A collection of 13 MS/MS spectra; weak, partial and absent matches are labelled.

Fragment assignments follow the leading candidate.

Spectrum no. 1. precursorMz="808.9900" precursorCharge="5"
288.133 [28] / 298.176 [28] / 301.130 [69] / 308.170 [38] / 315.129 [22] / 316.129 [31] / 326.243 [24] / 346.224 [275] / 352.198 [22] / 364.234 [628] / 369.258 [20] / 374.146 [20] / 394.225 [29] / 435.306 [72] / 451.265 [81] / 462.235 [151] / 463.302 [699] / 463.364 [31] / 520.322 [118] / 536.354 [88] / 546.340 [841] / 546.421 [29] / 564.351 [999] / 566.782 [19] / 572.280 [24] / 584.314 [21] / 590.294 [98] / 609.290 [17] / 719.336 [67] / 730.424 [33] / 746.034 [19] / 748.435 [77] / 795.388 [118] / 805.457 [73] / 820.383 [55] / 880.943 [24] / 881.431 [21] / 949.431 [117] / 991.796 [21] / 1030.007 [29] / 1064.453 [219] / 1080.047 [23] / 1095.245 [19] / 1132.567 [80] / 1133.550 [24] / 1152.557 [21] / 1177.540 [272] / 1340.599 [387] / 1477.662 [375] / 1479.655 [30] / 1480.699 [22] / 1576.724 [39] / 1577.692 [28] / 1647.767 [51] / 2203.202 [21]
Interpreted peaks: none made
Proposed peptide: unknown

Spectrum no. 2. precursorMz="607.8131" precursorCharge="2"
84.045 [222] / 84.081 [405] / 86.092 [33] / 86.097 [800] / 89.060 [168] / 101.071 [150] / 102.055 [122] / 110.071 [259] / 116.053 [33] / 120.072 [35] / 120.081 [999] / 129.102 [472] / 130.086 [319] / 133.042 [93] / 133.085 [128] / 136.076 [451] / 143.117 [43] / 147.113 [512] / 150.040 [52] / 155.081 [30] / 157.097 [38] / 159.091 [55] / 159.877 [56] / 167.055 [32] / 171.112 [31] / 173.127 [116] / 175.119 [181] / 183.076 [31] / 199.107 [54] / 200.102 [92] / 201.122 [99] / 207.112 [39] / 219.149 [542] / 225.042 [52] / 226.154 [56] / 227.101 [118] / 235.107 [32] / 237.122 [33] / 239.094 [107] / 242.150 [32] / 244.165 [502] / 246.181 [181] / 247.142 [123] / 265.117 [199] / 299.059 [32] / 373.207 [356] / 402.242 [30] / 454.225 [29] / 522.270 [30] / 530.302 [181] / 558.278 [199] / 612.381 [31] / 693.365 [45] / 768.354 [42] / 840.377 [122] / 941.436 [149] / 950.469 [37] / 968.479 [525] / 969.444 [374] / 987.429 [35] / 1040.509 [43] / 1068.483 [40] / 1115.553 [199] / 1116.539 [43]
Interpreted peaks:
147.113,y1+
246.181,y2+
454.225,y4+
968.479,y8+
1115.553,y9+
558.278,y9++
247.142,b2+
969.444,b8+
129.102,y1-H2O+
130.086,y1-NH3+
950.469,y8-H2O+
219.149,a2+
173.127,int(SL-CO)
201.122,int(SL)
207.112,int(FS-CO)
235.107,int(FS)
242.150,int(LQ)
84.045,Q-NH3 immonium
84.081,K-NH3 immonium
86.097,L/I immonium
101.071,Q immonium
120.081,F immonium
159.091,W immonium
Proposed peptide: VFSLQWGEVK and a sodium ion in place of a proton (+21.982 Da), position not fixed by the fragments
Posterior probability: 0.90
Protein: Complement factor I (CFI, P05156)

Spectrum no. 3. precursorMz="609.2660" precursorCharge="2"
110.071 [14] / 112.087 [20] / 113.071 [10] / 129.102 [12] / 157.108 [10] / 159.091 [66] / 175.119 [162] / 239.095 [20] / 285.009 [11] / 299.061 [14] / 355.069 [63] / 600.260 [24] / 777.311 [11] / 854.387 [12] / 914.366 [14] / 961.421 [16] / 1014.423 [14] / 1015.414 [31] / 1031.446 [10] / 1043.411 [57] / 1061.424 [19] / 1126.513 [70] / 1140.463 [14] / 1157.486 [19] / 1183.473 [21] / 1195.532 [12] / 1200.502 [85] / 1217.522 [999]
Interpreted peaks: none made
Proposed peptide: no reliable match

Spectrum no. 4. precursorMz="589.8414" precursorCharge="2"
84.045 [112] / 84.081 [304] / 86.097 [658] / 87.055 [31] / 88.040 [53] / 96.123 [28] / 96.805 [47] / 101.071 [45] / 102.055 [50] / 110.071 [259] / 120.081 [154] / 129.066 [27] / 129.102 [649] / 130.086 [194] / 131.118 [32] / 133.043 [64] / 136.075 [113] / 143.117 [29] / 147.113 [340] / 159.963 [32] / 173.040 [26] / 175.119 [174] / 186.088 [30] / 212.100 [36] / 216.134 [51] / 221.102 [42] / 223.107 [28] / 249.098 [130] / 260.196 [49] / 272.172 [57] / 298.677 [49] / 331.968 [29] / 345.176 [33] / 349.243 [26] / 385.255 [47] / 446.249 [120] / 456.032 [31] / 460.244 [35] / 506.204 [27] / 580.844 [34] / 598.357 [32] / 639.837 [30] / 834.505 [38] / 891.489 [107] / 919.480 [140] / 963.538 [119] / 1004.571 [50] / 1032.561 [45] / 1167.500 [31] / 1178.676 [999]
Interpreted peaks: none made
Proposed peptide: not identified

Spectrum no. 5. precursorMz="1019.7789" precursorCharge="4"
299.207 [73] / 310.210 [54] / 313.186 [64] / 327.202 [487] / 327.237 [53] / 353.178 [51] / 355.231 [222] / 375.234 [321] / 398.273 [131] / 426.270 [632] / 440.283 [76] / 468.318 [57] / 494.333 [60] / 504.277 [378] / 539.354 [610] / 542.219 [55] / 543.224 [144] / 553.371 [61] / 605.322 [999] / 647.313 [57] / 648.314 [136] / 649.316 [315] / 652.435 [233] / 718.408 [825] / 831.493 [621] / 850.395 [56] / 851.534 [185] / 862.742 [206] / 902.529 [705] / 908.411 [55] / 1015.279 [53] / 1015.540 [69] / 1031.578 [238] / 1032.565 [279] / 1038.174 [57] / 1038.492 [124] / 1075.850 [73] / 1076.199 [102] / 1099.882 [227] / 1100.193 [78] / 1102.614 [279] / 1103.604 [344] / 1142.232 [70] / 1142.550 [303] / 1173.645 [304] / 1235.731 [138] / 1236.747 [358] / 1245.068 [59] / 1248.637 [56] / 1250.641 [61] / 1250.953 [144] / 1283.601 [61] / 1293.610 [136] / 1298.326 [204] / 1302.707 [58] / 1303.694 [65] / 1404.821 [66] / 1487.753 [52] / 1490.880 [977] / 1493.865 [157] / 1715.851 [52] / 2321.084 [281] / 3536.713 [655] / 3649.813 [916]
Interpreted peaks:
375.234,y3+
504.277,y4+
605.322,y5+
718.408,y6+
831.493,y7+
902.529,y8+
1031.578,y9+
1102.614,y10+
1173.645,y11+
1302.707,y12+
2321.084,y22+
1245.068,y24++
1293.610,y25++
1038.174,y30+++
1075.850,y31+++
1142.232,y33+++
1250.641,y36+++
327.202,b4+
426.270,b5+
539.354,b6+
652.435,b7+
851.534,b9+
1235.731,b12+
1490.880,b15+
1487.753,b30++
299.207,a4+
398.273,a5+
1015.279,parent-H2O++++
1015.540,parent-NH3++++
313.186,int(LQA)
355.231,int(LLQ)
Proposed peptide: ALAAVLLQALDRPASPPAPSGSQQGPEEEAAEALLTETVR + a sodium ion in place of a proton (+21.982 Da) (site open)
Posterior probability: 0.90
Protein: Neurosecretory protein VGF (VGF, O15240)

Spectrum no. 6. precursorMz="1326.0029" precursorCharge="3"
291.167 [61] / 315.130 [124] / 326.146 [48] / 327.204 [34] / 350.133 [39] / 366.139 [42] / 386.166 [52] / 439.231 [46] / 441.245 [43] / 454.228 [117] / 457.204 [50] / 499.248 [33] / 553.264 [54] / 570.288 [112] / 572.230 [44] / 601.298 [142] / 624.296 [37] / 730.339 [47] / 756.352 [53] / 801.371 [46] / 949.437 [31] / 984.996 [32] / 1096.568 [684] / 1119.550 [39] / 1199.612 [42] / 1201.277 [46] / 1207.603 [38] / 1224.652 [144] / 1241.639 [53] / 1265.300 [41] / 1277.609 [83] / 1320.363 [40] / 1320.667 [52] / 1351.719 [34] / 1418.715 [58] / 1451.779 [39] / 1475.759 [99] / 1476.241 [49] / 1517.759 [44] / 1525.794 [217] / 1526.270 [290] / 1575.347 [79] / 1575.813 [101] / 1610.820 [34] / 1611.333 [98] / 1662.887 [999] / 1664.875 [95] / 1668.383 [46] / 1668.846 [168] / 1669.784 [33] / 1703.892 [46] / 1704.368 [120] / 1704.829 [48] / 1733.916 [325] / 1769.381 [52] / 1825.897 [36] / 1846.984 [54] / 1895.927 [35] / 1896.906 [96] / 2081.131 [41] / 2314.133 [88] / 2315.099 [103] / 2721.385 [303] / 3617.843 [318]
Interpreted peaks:
291.167,y3+
454.228,y4+
601.298,y5+
730.339,y6+
801.371,y7+
1096.568,y10+
1224.652,y11+
1451.779,y13+
1662.887,y15+
1733.916,y16+
1846.984,y17+
2081.131,y19+
2721.385,y25+
1418.715,y26++
1525.794,y28++
1610.820,y30++
1703.892,y32++
327.204,b4+
441.245,b5+
570.288,b6+
756.352,b8+
1895.927,b19+
2314.133,b23+
553.264,b6-NH3+
624.296,b7-NH3+
315.130,int(ANE)
326.146,int(PNN)
386.166,int(AANE)
439.231,int(PNNL)
1611.333,y30++ 13C
Proposed peptide: AIAANEADAVTLDAGLVYDAYLAPNNLKPVVAEFYGSK + a sodium ion in place of a proton (+21.982 Da) (site open)
Posterior probability: 0.90
Protein: Serotransferrin (TF, P02787)

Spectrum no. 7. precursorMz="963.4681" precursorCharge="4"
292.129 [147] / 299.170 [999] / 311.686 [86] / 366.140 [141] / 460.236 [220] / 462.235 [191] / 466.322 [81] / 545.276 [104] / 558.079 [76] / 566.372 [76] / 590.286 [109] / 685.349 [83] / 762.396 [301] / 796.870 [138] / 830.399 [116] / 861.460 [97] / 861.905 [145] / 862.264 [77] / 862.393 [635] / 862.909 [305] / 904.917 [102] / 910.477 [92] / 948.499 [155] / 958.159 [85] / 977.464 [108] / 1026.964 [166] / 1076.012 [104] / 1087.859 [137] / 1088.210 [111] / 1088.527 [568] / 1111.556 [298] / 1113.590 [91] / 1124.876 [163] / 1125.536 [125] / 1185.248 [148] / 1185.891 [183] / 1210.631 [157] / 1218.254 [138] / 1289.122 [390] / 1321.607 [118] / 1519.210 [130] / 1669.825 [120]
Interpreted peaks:
762.396,y6+
861.460,y7+
948.499,y8+
1111.556,y9+
1210.631,y10+
1669.825,y15+
1289.122,y23++
1087.859,y29+++
299.170,b3+
462.235,b4+
590.286,b5+
Proposed peptide: [+57.0215]-AAVYQPQPHPQPPPYGHC[+57.0215]VTDSGVVYSVGMQWLK
Posterior probability: 0.40

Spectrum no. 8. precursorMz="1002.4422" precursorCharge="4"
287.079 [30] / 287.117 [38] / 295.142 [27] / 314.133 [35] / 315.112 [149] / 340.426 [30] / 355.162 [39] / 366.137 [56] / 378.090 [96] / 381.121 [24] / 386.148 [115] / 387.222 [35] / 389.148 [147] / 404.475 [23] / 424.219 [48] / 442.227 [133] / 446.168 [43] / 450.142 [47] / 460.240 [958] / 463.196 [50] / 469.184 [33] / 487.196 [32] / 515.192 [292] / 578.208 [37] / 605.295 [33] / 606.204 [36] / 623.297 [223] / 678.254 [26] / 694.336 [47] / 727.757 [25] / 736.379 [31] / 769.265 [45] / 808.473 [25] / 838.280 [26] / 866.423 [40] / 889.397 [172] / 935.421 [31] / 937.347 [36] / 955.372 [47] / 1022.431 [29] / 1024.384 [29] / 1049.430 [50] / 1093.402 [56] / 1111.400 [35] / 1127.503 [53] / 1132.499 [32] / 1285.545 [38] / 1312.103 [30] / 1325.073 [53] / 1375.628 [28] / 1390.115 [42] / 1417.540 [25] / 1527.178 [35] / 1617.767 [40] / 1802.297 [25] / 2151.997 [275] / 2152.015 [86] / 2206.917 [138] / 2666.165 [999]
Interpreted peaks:
460.240,y4+
623.297,y5+
694.336,y6+
866.423,y8+
1127.503,y10+
1375.628,y12+
1617.767,y14+
2151.997,y18+
2666.165,y23+
889.397,y23+++
1390.115,y24++
389.148,b3+
446.168,b4+
606.204,b5+
769.265,b6+
955.372,b8+
442.227,y4-H2O+
605.295,y5-H2O+
1132.499,y19-NH3++
1325.073,y23-NH3++
838.280,b7-H2O+
937.347,b8-H2O+
1024.384,b9-H2O+
1111.400,b10-H2O+
578.208,a5+
314.133,int(PES)
315.112,int(PGC[+57.0215])
378.090,int(C[+57.0215]GC[+57.0215])
381.121,int(GC[+57.0215]Y)
386.148,int(PGC[+57.0215]A)
387.222,int(SSVL)
515.192,int(PGC[+57.0215]AE)
Proposed peptide: DLC[+57.0215]GC[+57.0215]YSVSSVLPGC[+57.0215]AEPWNHGK[+57.0215]TFTC[+57.0215]TAAYPESK
Posterior probability: 0.35

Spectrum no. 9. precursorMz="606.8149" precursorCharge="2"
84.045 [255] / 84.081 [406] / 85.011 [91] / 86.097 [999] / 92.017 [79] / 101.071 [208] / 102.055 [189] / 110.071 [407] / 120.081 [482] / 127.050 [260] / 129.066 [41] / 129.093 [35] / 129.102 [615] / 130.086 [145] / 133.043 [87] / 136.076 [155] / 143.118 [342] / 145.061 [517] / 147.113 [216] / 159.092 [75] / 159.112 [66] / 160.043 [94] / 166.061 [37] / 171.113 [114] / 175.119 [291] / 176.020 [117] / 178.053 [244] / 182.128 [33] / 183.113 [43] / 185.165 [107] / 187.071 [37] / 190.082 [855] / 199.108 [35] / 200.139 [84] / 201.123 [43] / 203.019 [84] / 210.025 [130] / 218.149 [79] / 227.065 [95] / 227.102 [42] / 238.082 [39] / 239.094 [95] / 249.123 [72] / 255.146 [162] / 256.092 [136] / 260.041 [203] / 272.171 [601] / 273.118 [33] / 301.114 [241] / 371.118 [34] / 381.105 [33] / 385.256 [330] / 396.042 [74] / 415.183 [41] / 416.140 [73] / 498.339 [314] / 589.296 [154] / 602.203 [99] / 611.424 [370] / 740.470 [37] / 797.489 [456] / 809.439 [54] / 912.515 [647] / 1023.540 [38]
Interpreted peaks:
175.119,y1+
272.171,y2+
385.256,y3+
498.339,y4+
611.424,y5+
740.470,y6+
797.489,y7+
912.515,y8+
301.114,b2+
416.140,b3+
602.203,b5+
255.146,y2-NH3+
1023.540,y9-NH3+
145.061,a1+
273.118,a2+
187.071,int(GE)
415.183,int(DGEI)
84.045,E-H2O immonium
86.097,L/I immonium
101.071,Q immonium
102.055,E immonium
Proposed peptide: [+57.0215]-DQDGEILLPR
Posterior probability: 0.65
Other contenders: D[+57.0215]QDGEILLPR (0.05)

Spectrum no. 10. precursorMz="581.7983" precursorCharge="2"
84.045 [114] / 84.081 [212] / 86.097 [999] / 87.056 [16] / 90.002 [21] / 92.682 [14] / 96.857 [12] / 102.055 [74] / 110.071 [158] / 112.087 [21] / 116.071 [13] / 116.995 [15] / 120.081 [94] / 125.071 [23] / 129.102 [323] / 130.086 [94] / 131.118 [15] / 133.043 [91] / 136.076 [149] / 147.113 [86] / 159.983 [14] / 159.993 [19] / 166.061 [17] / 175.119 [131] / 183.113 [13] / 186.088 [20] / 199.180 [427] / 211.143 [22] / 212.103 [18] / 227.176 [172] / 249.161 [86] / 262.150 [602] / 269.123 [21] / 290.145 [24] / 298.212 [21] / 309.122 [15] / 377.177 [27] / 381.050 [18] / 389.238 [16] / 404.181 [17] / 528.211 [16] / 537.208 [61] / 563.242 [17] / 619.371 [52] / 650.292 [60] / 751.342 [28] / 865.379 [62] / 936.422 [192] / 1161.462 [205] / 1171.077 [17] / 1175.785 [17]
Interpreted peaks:
175.119,y1+
262.150,y2+
377.177,y3+
537.208,y4+
650.292,y5+
751.342,y6+
865.379,y7+
936.422,y8+
227.176,b2+
298.212,b3+
199.180,a2+
186.088,int(AN)
86.097,L/I immonium
87.056,N immonium
112.087,R-NH3 immonium
133.043,C(cam) immonium
Proposed peptide: LIANTLC[+57.0215]N[+0.9840]SR
Posterior probability: 0.99
Error: +0.7 ppm; Matched intensity: 59%; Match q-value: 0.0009; Protein: Factor VII-activating protease (HABP2, Q14520)

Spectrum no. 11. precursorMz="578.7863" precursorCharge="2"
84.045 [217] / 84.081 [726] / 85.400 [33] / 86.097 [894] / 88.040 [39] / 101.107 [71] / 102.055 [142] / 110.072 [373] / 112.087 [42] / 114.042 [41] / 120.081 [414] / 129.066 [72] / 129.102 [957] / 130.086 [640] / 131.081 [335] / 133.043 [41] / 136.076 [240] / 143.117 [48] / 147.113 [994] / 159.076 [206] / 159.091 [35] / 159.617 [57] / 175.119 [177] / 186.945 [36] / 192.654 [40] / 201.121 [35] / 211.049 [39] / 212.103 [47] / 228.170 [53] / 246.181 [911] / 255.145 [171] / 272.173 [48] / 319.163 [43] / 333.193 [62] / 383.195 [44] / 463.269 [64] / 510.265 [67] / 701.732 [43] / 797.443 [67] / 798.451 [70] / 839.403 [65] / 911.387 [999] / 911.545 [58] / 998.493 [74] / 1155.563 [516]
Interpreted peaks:
147.113,y1+
246.181,y2+
998.493,y9+
159.076,b2+
911.387,b9+
129.102,y1-H2O+
130.086,y1-NH3+
228.170,y2-H2O+
131.081,a2+
84.081,K-NH3 immonium
86.097,L/I immonium
101.107,K immonium
Proposed peptide: SASNMAIVDVK with a sodium ion in place of a proton (+21.982 Da); the site is not settled
Posterior probability: 0.35

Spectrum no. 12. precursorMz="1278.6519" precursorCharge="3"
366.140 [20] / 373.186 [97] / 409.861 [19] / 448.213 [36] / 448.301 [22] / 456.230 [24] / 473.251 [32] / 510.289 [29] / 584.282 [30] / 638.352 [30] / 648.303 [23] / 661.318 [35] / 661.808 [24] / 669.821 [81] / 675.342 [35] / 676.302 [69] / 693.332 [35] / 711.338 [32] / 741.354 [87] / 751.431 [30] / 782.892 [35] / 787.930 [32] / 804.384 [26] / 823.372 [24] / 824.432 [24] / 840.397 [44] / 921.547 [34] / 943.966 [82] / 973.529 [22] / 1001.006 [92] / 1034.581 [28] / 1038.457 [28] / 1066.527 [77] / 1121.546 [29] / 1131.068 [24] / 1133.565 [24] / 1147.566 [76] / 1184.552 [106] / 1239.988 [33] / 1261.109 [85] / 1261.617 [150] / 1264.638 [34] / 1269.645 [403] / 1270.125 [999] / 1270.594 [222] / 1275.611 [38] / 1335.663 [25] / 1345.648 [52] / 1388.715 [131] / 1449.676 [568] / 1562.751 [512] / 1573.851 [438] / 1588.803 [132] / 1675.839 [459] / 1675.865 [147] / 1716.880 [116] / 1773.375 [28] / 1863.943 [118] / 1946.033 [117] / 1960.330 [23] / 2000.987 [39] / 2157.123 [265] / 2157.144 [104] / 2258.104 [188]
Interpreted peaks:
510.289,y4+
638.352,y5+
751.431,y6+
921.547,y8+
1573.851,y14+
1946.033,y17+
973.529,y17++
2157.144,y19+
1388.715,y24++
741.354,b7+
1184.552,b11+
661.318,b12++
1449.676,b13+
1562.751,b14+
1675.839,b15+
943.966,b17++
1335.663,b24++
1121.546,b20-NH3++
1588.803,b29-H2O++
373.186,int(PFQ)
584.282,int(PNPFQ)
Proposed peptide: DGVTRPDSEVQHQLLPNPFQPGQEQLGLLQSYLK as its M+2 isotope
Posterior probability: 0.85
Matched intensity: 44%; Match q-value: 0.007; Protein: Cell growth regulator with EF hand domain protein 1 (CGREF1, Q99674)

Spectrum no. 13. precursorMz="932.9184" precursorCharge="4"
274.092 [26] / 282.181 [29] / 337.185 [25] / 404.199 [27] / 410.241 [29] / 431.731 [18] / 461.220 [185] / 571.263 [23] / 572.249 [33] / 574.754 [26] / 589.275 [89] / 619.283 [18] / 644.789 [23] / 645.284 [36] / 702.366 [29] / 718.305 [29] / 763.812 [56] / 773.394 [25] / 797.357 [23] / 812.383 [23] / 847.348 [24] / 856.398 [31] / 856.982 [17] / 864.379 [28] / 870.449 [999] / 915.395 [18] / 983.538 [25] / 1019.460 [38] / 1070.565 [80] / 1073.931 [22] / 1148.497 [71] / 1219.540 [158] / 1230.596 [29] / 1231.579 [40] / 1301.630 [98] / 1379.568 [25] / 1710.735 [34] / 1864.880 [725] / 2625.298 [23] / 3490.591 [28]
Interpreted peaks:
404.199,y3+
461.220,y4+
589.275,y5+
702.366,y6+
773.394,y7+
870.449,y8+
983.538,y9+
1070.565,y10+
1230.596,y11+
1301.630,y12+
856.398,b7+
1019.460,b8+
1148.497,b9+
574.754,b9++
1219.540,b10+
1379.568,b11+
763.812,b12++
1710.735,b14+
572.249,y5-NH3+
847.348,b14-NH3++
282.181,int(PLA)
410.241,int(PALQ)
Proposed peptide: NLNHFETYEAC[+57.0215]M[+15.9949]LAC[+57.0215]MSGPLAAC[+57.0215]SLPALQGPC[+57.0215]K as its M+1 isotope
Posterior probability: 0.95
Matched intensity: 65%; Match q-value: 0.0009; Protein: WAP, Kazal, immunoglobulin, Kunitz and NTR domain-containing protein 2 (WFIKKN2, Q8TEU8)

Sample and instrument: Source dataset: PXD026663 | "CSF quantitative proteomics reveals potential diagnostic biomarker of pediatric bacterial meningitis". The material is from Homo sapiens. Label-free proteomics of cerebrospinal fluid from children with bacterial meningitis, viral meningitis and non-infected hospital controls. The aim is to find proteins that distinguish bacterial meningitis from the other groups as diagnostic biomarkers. The protease used was trypsin. Instrument: Q Exactive. Where isotope peaks gave a fragment's charge, it was converted to its singly charged m/z.